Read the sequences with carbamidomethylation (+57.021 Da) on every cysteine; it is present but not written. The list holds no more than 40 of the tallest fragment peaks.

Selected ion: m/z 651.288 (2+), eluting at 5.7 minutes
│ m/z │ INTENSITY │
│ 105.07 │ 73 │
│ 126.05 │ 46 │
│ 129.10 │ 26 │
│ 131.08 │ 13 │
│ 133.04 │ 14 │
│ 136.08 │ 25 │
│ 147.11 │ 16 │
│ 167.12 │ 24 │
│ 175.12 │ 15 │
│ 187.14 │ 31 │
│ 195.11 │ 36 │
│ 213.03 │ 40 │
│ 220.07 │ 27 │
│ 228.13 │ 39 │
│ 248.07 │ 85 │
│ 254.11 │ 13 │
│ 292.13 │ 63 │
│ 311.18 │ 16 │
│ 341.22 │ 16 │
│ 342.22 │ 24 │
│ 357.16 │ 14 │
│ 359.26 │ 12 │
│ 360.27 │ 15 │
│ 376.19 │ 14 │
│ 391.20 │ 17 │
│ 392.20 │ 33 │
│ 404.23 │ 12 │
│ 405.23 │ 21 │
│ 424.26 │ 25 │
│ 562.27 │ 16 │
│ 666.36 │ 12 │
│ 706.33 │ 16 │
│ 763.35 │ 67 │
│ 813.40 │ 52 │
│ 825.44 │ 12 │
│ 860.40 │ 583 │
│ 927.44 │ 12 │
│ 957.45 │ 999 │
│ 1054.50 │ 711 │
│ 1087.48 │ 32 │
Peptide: SCPPPGGSWGSGR, confident, 99%
Molecular formula: C54H80N18O18S
Backbone bonds with an ion: 8 of 12
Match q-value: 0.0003
Order not fixed by the main ion series: S1-C2, G7-S8, G10-G12
Identified fragments:
y1 +R	175.12
y4 +GSG	376.19
y5 +W	562.27
y7 +GS	706.33
y8 +G	763.35
y9 +P	860.40
y10 +P	957.45
y11 +P	1054.50
b2 +SC	248.07
a2	220.07
internal PP-CO	167.12
internal PP	195.11
C(cam) immonium	133.04

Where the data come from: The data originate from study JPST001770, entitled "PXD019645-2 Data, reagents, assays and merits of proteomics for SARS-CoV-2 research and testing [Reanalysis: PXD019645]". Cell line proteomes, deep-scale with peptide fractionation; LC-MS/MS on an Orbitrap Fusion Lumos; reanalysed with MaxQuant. Digestion of the proteins employed trypsin. The instrument was Orbitrap Fusion Lumos.